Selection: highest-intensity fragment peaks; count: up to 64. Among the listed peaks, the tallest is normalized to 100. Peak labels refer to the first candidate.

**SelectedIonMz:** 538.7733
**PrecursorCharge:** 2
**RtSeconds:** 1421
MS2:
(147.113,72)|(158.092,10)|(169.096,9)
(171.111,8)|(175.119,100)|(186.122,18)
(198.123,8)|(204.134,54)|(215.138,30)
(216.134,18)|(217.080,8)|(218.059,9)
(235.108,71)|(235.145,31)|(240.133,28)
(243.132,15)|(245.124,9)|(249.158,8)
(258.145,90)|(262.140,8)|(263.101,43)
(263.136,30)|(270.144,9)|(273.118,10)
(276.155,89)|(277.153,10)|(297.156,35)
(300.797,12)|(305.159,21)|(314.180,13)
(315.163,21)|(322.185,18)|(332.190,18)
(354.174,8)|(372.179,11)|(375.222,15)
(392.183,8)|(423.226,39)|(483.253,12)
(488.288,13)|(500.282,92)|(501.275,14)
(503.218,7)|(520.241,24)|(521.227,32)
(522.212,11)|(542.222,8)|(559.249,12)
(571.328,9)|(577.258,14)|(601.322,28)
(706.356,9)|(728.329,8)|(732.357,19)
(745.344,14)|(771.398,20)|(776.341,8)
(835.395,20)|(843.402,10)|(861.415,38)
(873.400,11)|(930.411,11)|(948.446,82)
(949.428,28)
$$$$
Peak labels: 147.113: y1; 186.122: y2-18; 198.123: b2-18; 204.134: y2; 216.134: b2; 270.144: internal TPA; 297.156: internal PAQ; 314.180: y3-18; 315.163: y3-17; 332.190: y3; 354.174: internal PAQG; 483.253: y5-17; 500.282: y5; 559.249: b5-18; 577.258: b5; 601.322: y6; 728.329: b7-17; 732.357: y7; 745.344: b7; 843.402: y8-18; 861.415: y8; 873.400: b8; 948.446: y9
Top hit: KSEMTPAQGK (99%)
Monoisotopic mass: 1075.5332 Da
Mass error: -1.1 ppm
Intensity explained: 39%
Cleavages seen: 8 of 9
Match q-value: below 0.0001
Precursor neutral mass: 1075.532 Da

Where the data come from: Species of origin: Rattus norvegicus. The sample: strain: Sprague-Dawley; material: liver; treatment: disulfiram; dose: 100 mg/kg body weight; medium: standard diet; time: 12 weeks. For digestion, trypsin was used. Note that the data were acquired on Q Exactive with HCD fragmentation.